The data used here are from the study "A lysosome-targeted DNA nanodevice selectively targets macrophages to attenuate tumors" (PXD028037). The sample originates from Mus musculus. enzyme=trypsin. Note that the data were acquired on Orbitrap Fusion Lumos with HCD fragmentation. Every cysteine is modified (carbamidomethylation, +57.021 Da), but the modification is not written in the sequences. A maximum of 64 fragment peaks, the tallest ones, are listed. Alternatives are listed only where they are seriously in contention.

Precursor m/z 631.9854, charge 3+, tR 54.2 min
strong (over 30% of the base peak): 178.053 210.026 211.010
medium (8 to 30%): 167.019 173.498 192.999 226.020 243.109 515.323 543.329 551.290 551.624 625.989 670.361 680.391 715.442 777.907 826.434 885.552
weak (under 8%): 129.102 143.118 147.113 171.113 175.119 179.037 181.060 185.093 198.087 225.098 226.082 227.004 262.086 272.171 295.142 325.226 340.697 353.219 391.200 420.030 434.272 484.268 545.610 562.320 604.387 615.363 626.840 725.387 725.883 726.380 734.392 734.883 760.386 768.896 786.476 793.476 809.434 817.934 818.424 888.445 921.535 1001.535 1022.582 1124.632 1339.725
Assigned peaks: 175.119 y1 +R, 272.171 y2 +P, 543.329 y5 +GTL, 680.391 y6 +H, 340.697 y6++, 793.476 y7 +L, 921.535 y8 +Q, 1022.582 y9 +T, 562.320 y10++ +T, 626.840 y11++ +E, 1339.725 y12 +S, 670.361 y12++, 734.392 y13++ +Q, 777.907 y14++ +S, 826.434 y15++ +P, 551.290 y15+++, 243.109 b2 +QN, 725.387 y13-H2O++, 725.883 y13-NH3++, 768.896 y14-H2O++, 225.098 b2-H2O, 226.082 b2-NH3, 625.989 parent-H2O+++, 551.624 y15+++ 13C, 726.380 y13-NH3++ 13C
Best hit: QNPSQSETTQLHGTLPR (fair, 80%); alternatively QNPSQSETTQLHGTIPR (speculative, 15%)
Precursor neutral mass: 1892.934 Da